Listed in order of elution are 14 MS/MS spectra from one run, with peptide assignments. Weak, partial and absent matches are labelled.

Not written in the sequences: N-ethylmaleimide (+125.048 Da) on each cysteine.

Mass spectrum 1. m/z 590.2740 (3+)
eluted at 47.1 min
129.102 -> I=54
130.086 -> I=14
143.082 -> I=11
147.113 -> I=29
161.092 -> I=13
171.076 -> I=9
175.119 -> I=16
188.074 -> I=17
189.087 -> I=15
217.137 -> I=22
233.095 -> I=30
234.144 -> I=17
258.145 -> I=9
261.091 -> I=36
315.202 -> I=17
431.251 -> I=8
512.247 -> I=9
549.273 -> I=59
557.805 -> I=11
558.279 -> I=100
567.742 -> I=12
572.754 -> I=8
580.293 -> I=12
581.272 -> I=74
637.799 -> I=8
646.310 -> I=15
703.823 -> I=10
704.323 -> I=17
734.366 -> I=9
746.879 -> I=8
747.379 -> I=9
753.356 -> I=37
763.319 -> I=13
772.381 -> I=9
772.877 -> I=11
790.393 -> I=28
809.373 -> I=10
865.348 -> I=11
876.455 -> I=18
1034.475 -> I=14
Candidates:
  MEVDEKANDDQSAVSK at M+3 (90%)
Fragment annotation:
- 129.102: y1-H2O
- 130.086: y1-NH3
- 147.113: y1
- 233.095: a2
- 234.144: y2
- 258.145: SAV internal
- 261.091: b2
- 315.202: y3-H2O
- 637.799: y12-NH3++
- 646.310: y12++
- 703.823: y13++
- 704.323: y13++ M+1
- 734.366: y7
- 753.356: y14++
- 1034.475: y10

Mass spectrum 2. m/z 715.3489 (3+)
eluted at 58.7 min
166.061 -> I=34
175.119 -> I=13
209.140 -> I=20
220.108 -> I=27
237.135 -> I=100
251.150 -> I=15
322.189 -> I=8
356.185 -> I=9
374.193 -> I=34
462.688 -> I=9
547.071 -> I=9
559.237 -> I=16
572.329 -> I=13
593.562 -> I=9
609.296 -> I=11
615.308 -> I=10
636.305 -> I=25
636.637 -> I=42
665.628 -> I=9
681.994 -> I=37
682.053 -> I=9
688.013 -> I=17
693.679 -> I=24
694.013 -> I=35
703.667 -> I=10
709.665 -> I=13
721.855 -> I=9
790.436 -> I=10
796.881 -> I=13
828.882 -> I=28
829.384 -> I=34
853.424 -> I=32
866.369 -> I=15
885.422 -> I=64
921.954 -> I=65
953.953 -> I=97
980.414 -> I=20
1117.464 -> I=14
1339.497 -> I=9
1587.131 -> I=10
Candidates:
  VHHLALHAFHNTENEAM[+15.9949]R at M+1 (90%)
Fragment annotation:
- 175.119: y1
- 209.140: a2
- 237.135: b2
- 251.150: HL internal
- 322.189: HLA internal
- 356.185: b3-H2O
- 374.193: b3
- 559.237: y9++
- 636.305: y16+++
- 636.637: y16+++ M+1
- 681.994: y17+++
- 693.679: p-CH4SO+++
- 694.013: p-CH4SO+++ M+1
- 796.881: y14-CH4SO++
- 828.882: y14++
- 829.384: y14++ M+1
- 853.424: y15-CH4SO++
- 866.369: y7
- 885.422: y15++
- 921.954: y16-CH4SO++
- 953.953: y16++
- 980.414: y8
- 1117.464: y9

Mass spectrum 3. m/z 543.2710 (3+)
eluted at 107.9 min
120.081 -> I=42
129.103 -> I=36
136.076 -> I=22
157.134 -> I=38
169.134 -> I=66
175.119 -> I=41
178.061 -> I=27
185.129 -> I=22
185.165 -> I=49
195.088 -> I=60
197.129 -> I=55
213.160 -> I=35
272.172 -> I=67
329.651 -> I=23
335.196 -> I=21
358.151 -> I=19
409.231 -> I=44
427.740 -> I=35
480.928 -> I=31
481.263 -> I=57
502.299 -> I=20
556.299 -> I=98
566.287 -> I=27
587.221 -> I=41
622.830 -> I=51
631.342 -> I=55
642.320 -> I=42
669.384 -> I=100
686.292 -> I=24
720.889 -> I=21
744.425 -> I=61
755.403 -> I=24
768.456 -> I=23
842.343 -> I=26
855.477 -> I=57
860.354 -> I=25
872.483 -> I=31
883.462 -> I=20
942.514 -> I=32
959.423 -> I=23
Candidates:
  GHYNN[+0.9840]VSSVLFHPR (70%)
  GHYN[+0.9840]NVSSVLFHPR (30%)
Fragment annotation (first sequence):
- 120.081: immonium F
- 136.076: immonium Y
- 175.119: y1
- 185.165: VL-CO internal
- 195.088: b2
- 213.160: VL internal
- 272.172: y2
- 335.196: y5++
- 358.151: b3
- 409.231: y3
- 556.299: y4
- 587.221: b5
- 669.384: y5
- 686.292: b6
- 768.456: y6
- 842.343: b8-H2O
- 855.477: y7
- 860.354: b8
- 942.514: y8
- 959.423: b9

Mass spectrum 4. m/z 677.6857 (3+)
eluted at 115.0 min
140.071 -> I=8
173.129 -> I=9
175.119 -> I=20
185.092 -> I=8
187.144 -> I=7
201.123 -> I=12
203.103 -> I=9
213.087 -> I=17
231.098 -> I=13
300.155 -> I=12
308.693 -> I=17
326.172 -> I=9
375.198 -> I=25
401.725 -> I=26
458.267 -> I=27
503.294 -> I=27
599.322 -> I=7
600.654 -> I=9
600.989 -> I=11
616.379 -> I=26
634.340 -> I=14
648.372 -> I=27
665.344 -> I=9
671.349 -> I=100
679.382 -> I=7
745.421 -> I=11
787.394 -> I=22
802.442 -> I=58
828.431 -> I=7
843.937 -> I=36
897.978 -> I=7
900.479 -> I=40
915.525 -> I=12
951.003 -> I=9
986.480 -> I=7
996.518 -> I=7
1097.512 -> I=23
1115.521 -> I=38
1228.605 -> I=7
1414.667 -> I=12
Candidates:
  ETLLERDEEIGELKAER at M+1 (99%)
Fragment annotation:
- 175.119: y1
- 203.103: a2
- 213.087: b2-H2O
- 231.098: b2
- 300.155: EIG internal
- 308.693: y5++
- 326.172: b3-H2O
- 375.198: y3
- 401.725: y7++
- 458.267: y8++
- 503.294: y4
- 600.654: y15+++
- 600.989: y15+++ M+1
- 616.379: y5
- 634.340: y16+++
- 671.349: p-H2O+++
- 745.421: y6
- 787.394: y13++
- 802.442: y7
- 828.431: b14++
- 843.937: y14++
- 900.479: y15++
- 915.525: y8
- 951.003: y16++
- 986.480: b8
- 1097.512: b9-H2O
- 1115.521: b9
- 1228.605: b10
- 1414.667: b12

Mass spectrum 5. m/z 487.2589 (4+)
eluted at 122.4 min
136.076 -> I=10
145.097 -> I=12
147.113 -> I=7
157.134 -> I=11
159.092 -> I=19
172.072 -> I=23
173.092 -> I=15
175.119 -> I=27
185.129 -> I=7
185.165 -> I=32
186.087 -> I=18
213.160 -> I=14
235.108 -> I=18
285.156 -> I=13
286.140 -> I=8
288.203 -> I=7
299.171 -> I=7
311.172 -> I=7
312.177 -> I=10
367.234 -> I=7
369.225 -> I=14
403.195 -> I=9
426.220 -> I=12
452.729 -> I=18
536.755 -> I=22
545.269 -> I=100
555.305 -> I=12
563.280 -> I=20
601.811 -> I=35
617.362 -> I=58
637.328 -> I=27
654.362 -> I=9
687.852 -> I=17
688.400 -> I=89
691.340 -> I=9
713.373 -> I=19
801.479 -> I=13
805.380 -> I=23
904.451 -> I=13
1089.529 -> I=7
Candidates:
  LVTAWTALGQVNQHNHR at M+1 (99%)
Fragment annotation:
- 145.097: TA-CO internal
- 157.134: AL-CO internal
- 159.092: immonium W
- 173.092: TA internal
- 175.119: y1
- 185.129: AL internal
- 185.165: a2
- 186.087: GQ internal
- 213.160: b2
- 285.156: GQV internal
- 299.171: LGQ internal
- 312.177: y2
- 367.234: b4-H2O
- 403.195: y6++
- 426.220: y3
- 452.729: y7++
- 536.755: y9-NH3++
- 545.269: y9++
- 563.280: y4
- 601.811: y10++
- 637.328: y11++
- 654.362: b6-H2O
- 687.852: y12++
- 691.340: y5
- 805.380: y6
- 904.451: y7
- 1089.529: y9

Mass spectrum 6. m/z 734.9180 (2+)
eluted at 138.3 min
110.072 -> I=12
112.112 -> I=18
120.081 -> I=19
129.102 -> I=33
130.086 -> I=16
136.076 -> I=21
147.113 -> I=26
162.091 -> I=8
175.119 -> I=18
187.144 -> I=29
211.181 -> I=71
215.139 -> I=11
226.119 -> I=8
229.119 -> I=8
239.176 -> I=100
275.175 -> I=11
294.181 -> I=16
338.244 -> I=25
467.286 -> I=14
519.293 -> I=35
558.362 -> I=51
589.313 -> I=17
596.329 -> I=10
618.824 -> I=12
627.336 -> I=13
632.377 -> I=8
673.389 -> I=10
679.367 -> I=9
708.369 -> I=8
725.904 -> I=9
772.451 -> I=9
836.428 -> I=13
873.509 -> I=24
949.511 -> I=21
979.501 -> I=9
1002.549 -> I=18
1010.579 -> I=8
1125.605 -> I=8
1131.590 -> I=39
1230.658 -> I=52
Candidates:
  [+26.0157]-VLVEETVDPSKVK (85%)
Fragment annotation:
- 129.102: y1-H2O
- 130.086: y1-NH3
- 147.113: y1
- 211.181: a2
- 229.119: VE internal
- 239.176: b2
- 338.244: b3
- 467.286: b4
- 558.362: y5
- 596.329: b5
- 673.389: y6
- 679.367: b6-H2O
- 772.451: y7
- 873.509: y8
- 1002.549: y9
- 1131.590: y10
- 1230.658: y11

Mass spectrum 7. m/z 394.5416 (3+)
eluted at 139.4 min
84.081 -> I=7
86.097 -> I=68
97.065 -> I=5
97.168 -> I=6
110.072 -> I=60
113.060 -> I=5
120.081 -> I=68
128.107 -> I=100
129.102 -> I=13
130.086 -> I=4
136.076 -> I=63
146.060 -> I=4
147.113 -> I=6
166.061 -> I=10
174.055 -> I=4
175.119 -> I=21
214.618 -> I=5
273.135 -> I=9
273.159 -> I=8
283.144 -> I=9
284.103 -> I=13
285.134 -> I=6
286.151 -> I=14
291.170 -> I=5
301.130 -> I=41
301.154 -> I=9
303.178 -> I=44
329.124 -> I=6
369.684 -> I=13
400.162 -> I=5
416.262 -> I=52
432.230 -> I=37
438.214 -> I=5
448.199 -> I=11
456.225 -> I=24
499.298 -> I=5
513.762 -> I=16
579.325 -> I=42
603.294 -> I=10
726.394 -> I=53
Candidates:
  [+42.0106]-LYHFYIQR (85%)
Fragment annotation:
- 86.097: immonium L/I
- 110.072: immonium H
- 120.081: immonium F
- 128.107: a1
- 136.076: immonium Y
- 175.119: y1
- 273.135: YH-CO internal
- 285.134: HF internal
- 286.151: y2-NH3
- 291.170: a2
- 301.130: YH internal
- 301.154: b2-H2O
- 303.178: y2
- 416.262: y3
- 432.230: y6++
- 438.214: b3-H2O
- 448.199: YHF internal
- 456.225: b3
- 513.762: y7++
- 579.325: y4
- 603.294: b4
- 726.394: y5

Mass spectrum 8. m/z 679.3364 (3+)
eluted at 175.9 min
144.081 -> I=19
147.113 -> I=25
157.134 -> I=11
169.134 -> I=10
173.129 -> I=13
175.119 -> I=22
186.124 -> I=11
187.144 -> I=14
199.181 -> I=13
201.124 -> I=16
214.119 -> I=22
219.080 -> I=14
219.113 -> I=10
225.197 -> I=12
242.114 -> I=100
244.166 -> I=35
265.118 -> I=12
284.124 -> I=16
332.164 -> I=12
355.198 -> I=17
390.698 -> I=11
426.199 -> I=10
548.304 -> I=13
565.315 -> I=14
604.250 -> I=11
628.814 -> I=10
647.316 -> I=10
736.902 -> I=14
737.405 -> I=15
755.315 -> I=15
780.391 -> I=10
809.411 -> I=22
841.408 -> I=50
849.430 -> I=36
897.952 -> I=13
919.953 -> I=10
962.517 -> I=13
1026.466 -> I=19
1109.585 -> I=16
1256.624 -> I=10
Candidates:
  [+26.0157]-SQLPDAAAM[+15.9949]FLSVDADSKK (80%)
Fragment annotation:
- 147.113: y1
- 173.129: LS-CO internal
- 201.124: LS internal
- 214.119: a2
- 219.080: AM[+15.9949] internal
- 242.114: b2
- 284.124: PDA internal
- 355.198: b3
- 426.199: PDAAA internal
- 548.304: y5
- 628.814: y11++
- 780.391: b8
- 809.411: y16-CH4SO++
- 841.408: y16++
- 849.430: y8
- 897.952: y17++
- 962.517: y9
- 1109.585: y10
- 1256.624: y11

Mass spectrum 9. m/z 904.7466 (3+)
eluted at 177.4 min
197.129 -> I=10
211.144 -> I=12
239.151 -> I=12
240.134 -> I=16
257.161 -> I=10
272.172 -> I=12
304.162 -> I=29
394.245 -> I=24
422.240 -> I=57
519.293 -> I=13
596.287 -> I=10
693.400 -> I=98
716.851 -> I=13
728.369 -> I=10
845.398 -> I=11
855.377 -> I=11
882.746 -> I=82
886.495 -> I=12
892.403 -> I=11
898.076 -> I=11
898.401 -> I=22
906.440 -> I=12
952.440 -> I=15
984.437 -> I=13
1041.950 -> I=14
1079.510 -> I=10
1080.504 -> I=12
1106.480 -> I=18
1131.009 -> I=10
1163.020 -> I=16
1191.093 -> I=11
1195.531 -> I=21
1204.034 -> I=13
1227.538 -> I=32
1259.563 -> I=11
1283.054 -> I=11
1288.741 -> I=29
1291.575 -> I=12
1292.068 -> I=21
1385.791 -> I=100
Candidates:
  KQELEDMM[+15.9949]QELETRIEEEEER at M+2 (45%)
  KQELEDM[+15.9949]MQELETRIEEEEER at M+2 (40%)
Fragment annotation (first sequence):
- 239.151: b2-H2O
- 240.134: b2-NH3
- 257.161: b2
- 304.162: y2
- 716.851: y11++
- 845.398: y13++
- 882.746: p-CH4SO+++
- 898.076: p-H2O+++
- 898.401: p-NH3+++
- 952.440: y15-CH4SO++
- 984.437: y15++
- 1041.950: y16++
- 1106.480: y17++
- 1131.009: b18-NH3++
- 1163.020: y18++
- 1195.531: b19-NH3++
- 1204.034: b19++
- 1227.538: y19++
- 1259.563: b20-H2O++
- 1283.054: y20-NH3++
- 1291.575: y20++
- 1292.068: y20++ M+1

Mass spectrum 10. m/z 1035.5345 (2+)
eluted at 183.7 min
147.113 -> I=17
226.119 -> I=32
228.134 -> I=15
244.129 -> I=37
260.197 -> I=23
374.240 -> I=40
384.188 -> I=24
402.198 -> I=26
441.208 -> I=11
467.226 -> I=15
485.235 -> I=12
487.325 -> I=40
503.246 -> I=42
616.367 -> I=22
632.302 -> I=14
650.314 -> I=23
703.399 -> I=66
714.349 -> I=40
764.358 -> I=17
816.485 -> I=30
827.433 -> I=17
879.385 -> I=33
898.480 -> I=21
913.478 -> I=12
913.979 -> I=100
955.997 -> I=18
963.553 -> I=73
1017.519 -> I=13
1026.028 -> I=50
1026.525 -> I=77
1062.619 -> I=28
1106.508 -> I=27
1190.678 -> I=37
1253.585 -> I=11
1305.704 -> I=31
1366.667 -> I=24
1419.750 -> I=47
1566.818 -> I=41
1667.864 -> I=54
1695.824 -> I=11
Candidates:
  GTDKTFNDQVFLSELNLK at M+1 (99%)
Fragment annotation:
- 147.113: y1
- 228.134: QV internal
- 244.129: DK internal
- 260.197: y2
- 374.240: y3
- 384.188: b4-H2O
- 402.198: b4
- 485.235: b5-H2O
- 487.325: y4
- 503.246: b5
- 616.367: y5
- 632.302: b6-H2O
- 650.314: b6
- 703.399: y6
- 764.358: b7
- 816.485: y7
- 879.385: b8
- 898.480: y15++
- 955.997: y16++
- 963.553: y8
- 1026.028: p-H2O++
- 1026.525: p-NH3++
- 1062.619: y9
- 1106.508: b10
- 1190.678: y10
- 1253.585: b11
- 1305.704: y11
- 1366.667: b12
- 1419.750: y12
- 1566.818: y13
- 1667.864: y14
- 1695.824: b15

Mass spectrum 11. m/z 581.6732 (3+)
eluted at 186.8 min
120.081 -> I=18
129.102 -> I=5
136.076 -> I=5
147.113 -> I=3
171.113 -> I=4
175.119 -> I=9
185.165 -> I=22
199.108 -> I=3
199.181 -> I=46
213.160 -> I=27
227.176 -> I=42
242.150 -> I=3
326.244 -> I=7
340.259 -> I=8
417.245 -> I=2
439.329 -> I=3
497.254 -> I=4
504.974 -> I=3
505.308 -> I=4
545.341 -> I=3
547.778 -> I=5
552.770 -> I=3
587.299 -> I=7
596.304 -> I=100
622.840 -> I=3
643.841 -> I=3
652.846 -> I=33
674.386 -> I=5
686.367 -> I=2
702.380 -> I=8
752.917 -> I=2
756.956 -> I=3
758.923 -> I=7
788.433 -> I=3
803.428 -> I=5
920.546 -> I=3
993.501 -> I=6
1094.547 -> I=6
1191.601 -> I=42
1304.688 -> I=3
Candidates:
  LLIVIPTW[+3.9949]EEKLER (90%)
Fragment annotation:
- 171.113: PT-CO internal
- 175.119: y1
- 185.165: IV-CO internal
- 199.108: PT internal
- 199.181: a2
- 213.160: IV internal
- 227.176: b2
- 326.244: LIV internal
- 340.259: b3
- 417.245: y3
- 439.329: b4
- 497.254: y7++
- 545.341: y4
- 547.778: y8++
- 587.299: y9-H2O++
- 596.304: y9++
- 643.841: y10-H2O++
- 652.846: y10++
- 674.386: y5
- 702.380: y11++
- 758.923: y12++
- 803.428: y6
- 993.501: y7
- 1094.547: y8
- 1191.601: y9
- 1304.688: y10

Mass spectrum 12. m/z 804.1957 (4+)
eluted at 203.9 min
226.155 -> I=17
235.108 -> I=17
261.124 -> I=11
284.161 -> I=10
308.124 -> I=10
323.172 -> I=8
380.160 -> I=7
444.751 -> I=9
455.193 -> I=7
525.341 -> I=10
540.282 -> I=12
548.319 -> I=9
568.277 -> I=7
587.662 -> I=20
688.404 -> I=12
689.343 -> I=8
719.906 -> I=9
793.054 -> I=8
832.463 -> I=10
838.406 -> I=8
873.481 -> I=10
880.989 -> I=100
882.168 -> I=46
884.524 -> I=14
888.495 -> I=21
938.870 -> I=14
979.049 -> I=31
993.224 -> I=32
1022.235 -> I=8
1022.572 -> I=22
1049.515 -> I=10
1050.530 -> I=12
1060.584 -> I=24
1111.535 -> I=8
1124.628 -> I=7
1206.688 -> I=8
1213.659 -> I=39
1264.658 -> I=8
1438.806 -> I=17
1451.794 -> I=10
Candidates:
  FSYGLPVSLKYPVPPQPKPEVPSFATIPR at M+2 (90%)
Fragment annotation:
- 226.155: PK internal
- 235.108: b2
- 261.124: YP internal
- 284.161: PVS internal
- 308.124: SYG internal
- 323.172: PPQ internal
- 380.160: b3-H2O
- 444.751: y8++
- 455.193: b4
- 525.341: PVSLK internal
- 540.282: a5
- 548.319: PPQPK internal
- 568.277: b5
- 587.662: y16+++
- 688.404: PVSLKY internal
- 719.906: y13++
- 832.463: y15++
- 880.989: y16++
- 882.168: y24+++
- 888.495: y8
- 938.870: y26+++
- 979.049: y18++
- 993.224: y27+++
- 1022.235: y28+++
- 1022.572: y28+++ M+1
- 1060.584: y19++
- 1124.628: y20++
- 1213.659: y11
- 1438.806: y13
- 1451.794: b13

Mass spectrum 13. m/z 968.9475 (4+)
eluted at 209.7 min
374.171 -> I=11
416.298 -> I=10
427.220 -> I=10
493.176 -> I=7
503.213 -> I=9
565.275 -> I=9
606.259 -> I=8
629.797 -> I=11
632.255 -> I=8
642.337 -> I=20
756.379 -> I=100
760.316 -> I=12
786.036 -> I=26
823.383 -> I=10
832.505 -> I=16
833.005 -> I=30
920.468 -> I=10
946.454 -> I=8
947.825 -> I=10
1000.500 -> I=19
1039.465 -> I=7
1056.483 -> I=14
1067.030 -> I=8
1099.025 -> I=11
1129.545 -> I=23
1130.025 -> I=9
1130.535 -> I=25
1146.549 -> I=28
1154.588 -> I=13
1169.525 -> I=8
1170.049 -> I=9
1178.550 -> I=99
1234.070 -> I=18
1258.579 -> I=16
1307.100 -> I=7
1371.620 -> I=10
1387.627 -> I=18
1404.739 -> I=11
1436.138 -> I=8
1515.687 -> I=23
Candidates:
  RVEAWNPFEEEQPFSQM[+15.9949]TEDHIFEAEFDKIR at M+2 (90%)
Fragment annotation:
- 374.171: PFE internal
- 416.298: y3
- 427.220: b7++
- 503.213: PFEE internal
- 565.275: b9++
- 629.797: b10++
- 632.255: PFEEE internal
- 642.337: b5
- 756.379: b6
- 760.316: PFEEEQ internal
- 786.036: y19+++
- 1000.500: b8
- 1056.483: y17++
- 1129.545: b9
- 1130.025: y18++
- 1130.535: y18++ M+1
- 1146.549: y19-CH4SO++
- 1154.588: y9
- 1178.550: y19++
- 1234.070: y20-NH3++
- 1258.579: b10
- 1307.100: y21++
- 1371.620: y22++
- 1387.627: b11
- 1404.739: y11
- 1436.138: y23++
- 1515.687: b12

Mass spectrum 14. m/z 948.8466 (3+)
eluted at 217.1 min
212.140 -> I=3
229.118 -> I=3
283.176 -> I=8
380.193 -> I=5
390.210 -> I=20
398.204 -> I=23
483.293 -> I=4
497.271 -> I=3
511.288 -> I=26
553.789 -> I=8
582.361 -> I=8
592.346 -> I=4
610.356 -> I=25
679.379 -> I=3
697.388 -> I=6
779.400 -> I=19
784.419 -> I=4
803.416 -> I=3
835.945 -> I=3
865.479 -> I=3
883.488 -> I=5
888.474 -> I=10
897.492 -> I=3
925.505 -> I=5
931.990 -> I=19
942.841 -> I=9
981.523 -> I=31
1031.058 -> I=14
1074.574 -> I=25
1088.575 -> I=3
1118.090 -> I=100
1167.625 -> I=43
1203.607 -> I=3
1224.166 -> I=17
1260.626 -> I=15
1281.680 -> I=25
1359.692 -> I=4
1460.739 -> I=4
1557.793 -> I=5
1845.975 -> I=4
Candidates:
  [+26.0157]-AGKDLVSSVVSGLLTIGDRFGGALDGSAR (40%)
Fragment annotation:
- 229.118: DL internal
- 283.176: b3
- 380.193: b4-H2O
- 390.210: y4
- 398.204: b4
- 483.293: a5
- 511.288: b5
- 553.789: y11++
- 582.361: a6
- 592.346: b6-H2O
- 610.356: b6
- 679.379: b7-H2O
- 697.388: b7
- 784.419: b8
- 865.479: b9-H2O
- 883.488: b9
- 888.474: y18++
- 897.492: y27+++
- 931.990: y19++
- 942.841: p-H2O+++
- 981.523: y20++
- 1031.058: y21++
- 1074.574: y22++
- 1118.090: y23++
- 1167.625: y24++
- 1224.166: y25++
- 1281.680: y26++

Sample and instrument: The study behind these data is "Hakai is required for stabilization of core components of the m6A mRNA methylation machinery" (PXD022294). The origin of the sample is Drosophila melanogaster. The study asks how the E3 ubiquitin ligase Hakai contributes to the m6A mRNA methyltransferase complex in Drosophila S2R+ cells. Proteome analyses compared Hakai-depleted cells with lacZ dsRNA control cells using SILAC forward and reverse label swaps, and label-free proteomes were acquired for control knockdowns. Conditions of this sample: strain: S2R+; material: cells; genotype: control knockdown (lacZ dsRNA). The proteins were cleaved with trypsin. Instrument: Q Exactive Plus, HCD.